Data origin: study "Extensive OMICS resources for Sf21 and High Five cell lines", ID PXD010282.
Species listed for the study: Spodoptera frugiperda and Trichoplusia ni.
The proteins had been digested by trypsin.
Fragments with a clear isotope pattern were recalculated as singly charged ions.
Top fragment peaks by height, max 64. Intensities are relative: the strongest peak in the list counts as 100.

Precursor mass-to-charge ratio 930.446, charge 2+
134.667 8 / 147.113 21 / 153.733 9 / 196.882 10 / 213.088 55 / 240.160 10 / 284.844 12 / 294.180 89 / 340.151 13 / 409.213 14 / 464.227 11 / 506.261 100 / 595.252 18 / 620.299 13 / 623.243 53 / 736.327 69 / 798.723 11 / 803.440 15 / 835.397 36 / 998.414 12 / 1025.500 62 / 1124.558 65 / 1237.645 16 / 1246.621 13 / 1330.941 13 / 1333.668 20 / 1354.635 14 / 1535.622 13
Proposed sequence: DSPDAHLVYELNPDFK
Certainty: 0.99
Lower-ranked matches: none
Molecular formula: C84H122N20O28 | Theoretical neutral mass: 1858.8737 Da | Bond coverage: 8 of 15 | Observed mass: 1858.877 Da
What each peak is:
- 147.113: y1
- 213.088: int PD
- 294.180: y2
- 409.213: y3
- 506.261: y4
- 595.252: a6
- 620.299: y5
- 623.243: b6
- 736.327: b7
- 835.397: b8
- 1025.500: y8
- 1124.558: y9
- 1237.645: y10
- 1354.635: b12